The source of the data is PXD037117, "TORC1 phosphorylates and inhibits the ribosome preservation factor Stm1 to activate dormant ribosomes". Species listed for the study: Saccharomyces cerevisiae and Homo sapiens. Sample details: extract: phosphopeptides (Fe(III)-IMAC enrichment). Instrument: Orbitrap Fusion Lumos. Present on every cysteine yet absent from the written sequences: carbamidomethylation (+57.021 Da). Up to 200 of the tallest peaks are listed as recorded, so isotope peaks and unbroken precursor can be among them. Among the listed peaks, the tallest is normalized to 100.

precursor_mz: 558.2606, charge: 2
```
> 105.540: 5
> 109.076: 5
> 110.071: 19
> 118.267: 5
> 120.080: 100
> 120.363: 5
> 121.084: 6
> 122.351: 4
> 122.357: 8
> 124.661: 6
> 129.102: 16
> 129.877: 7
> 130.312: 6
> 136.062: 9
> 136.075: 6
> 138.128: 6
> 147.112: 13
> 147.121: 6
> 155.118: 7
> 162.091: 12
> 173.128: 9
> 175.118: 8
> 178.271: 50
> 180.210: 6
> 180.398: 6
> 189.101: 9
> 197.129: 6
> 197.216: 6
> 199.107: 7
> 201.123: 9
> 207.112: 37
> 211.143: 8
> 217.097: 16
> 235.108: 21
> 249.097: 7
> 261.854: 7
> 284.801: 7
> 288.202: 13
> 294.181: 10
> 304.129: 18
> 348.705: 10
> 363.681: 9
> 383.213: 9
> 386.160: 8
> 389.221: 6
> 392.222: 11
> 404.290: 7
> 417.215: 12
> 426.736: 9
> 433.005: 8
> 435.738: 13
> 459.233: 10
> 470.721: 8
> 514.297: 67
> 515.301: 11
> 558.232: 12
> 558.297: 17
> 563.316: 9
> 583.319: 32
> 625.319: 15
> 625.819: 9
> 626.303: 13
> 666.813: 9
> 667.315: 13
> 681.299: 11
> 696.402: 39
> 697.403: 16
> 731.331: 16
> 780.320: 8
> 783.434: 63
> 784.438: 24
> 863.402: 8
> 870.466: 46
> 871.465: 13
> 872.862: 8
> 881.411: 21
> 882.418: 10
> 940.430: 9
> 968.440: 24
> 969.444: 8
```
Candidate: FSSLS(ph)PELR
Certainty: 0.99
Mods: phosphorylation on S5
Elemental formula: C46H75N12O18P
Theoretical neutral mass: 1114.5060 Da
Explained intensity: 58%
Bonds covered: 6 of 8
Measured neutral mass: 1114.507 Da
Peak annotations:
120.080 → immonium F
121.084 → immonium F M+1
173.128 → int(SL-CO)
175.118 → y1
201.123 → int(SL)
207.112 → a2
217.097 → b2-H2O
235.108 → b2
288.202 → y2
304.129 → b3-H2O
348.705 → y6-H3PO4++
392.222 → y7-H3PO4++
417.215 → b4-H2O
435.738 → y8-H3PO4++
514.297 → y4
515.301 → y4 M+1
583.319 → y5-H3PO4
681.299 → y5
696.402 → y6-H3PO4
697.403 → y6-H3PO4 M+1
783.434 → y7-H3PO4
784.438 → y7-H3PO4 M+1
863.402 → y7-H2O
870.466 → y8-H3PO4
871.465 → y8-H3PO4 M+1
881.411 → y7
882.418 → y7 M+1
968.440 → y8
969.444 → y8 M+1